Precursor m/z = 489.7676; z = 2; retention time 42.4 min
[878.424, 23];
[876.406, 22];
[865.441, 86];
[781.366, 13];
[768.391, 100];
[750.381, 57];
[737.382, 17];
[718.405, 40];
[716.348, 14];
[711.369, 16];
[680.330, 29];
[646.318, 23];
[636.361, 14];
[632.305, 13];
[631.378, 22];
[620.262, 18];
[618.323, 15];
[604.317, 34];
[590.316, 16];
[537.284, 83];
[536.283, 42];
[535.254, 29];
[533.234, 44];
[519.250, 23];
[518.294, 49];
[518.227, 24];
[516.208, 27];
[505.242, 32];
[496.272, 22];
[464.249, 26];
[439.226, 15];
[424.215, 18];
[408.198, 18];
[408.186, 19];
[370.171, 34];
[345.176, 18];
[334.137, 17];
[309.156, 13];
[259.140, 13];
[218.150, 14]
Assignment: LPGTNYVSK, probability 0.99
Mods: none
Elemental formula: C44H71N11O14
Precursor error: +2.5 ppm
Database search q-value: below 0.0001
Species: Schizosaccharomyces pombe
Neutral mass: 977.521 Da
Order not shown by the fragments: T4-N5, V7-K9
Assignments: internal-PGTN 370.171, y8-H2O^2+ 424.215, y4 496.272, internal-PGTNY 533.234, a6 618.323, internal-PGTNYV 632.305, b6 646.318, y6 711.369, y7-H2O 750.381, y7 768.391, y8 865.441

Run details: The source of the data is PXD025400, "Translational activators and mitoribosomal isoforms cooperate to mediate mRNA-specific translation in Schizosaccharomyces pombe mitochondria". The sample under study is from Schizosaccharomyces pombe 927. Sample conditions: material: mitochondria; extract: anti-cMyc immunoprecipitate. Proteins were cut into peptides with trypsin. Instrument: timsTOF Pro.